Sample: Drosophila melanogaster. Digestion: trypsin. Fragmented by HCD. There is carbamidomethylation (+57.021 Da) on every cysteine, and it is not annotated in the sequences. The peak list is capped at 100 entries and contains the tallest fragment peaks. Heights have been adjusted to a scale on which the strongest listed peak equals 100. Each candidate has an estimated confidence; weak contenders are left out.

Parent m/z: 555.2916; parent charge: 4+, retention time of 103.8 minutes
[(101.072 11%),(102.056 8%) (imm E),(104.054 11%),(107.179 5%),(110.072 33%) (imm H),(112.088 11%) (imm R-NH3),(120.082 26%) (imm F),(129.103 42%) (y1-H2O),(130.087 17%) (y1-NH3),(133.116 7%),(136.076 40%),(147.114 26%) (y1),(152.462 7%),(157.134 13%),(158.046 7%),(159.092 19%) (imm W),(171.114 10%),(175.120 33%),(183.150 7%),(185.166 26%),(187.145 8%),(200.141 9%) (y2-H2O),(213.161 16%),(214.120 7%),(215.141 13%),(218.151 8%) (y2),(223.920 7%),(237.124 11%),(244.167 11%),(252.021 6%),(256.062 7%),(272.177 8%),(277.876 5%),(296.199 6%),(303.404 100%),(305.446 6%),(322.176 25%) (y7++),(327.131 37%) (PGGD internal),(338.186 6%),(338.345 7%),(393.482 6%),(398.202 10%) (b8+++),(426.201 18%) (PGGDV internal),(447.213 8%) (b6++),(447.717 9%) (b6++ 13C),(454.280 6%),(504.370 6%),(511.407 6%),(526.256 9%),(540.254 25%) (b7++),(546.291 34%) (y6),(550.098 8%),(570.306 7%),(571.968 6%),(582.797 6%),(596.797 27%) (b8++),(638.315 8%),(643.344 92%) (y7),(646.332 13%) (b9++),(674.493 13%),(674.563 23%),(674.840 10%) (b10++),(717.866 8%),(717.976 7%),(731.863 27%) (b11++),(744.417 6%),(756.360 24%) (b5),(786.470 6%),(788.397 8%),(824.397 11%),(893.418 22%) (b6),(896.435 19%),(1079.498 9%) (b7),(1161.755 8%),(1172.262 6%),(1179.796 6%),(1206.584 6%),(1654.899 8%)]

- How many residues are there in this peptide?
  Length: 19 residues.

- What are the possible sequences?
  FREWHHWLVGNIPGGDVAK [99%]

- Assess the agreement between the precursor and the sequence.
  Using the theoretical m/z of 555.2881, one obtains an error of +6.3 ppm.

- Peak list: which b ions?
  b5, b6, b7, b8, b9, b10 and b11.

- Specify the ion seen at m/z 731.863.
  m/z 731.863: b11++, the first 11 residues (FREWHHWLVGN), charge 2+.

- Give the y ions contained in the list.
  y1, y2, y6 and y7.